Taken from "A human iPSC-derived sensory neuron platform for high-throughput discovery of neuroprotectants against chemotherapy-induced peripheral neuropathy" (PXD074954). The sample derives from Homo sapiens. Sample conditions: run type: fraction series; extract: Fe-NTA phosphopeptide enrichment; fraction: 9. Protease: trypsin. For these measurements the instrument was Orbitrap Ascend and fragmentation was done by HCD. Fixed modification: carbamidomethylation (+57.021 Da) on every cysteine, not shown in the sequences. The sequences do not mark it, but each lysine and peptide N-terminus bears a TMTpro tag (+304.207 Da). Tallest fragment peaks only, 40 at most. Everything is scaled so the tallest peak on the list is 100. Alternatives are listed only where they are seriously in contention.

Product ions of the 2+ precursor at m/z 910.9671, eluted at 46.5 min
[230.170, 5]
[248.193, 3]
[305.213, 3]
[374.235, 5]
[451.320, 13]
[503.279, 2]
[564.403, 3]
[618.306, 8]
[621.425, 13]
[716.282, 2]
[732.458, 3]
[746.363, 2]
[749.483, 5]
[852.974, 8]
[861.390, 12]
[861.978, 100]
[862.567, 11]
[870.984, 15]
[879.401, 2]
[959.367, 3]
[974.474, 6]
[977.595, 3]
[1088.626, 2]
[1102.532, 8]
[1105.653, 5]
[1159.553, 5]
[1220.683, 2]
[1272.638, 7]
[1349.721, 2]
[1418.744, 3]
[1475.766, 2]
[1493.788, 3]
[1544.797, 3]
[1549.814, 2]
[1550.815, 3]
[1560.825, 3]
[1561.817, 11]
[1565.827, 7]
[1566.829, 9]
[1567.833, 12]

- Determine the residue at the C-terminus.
  Lysine (K).

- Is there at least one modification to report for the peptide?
  Yes. To be listed: phosphorylation on S1.

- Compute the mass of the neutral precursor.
  By the relation M = (m/z − 1.00728) × 2, M is 1819.920 Da.

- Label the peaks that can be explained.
  y1: 451.320
y2: 564.403
y3: 621.425
y4: 749.483
y5: 862.567
y6: 977.595
y7: 1105.653
y8: 1220.683
y9: 1349.721
b3: 716.282
b5: 959.367
y4-NH3: 732.458
y7-NH3: 1088.626
b2-H3PO4: 503.279
b3-H3PO4: 618.306
b4-H3PO4: 746.363
b5-H3PO4: 861.390
b6-H3PO4: 974.474
b7-H3PO4: 1102.532
b8-H3PO4: 1159.553
b9-H3PO4: 1272.638
parent-H3PO4^2: 861.978
cleaved tag: 305.213

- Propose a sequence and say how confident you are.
  1. S[+79.9663]EDQDLQGLK | 0.99

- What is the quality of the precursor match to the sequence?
  Taking 910.9680 as the calculated m/z, the error equals -1.0 ppm.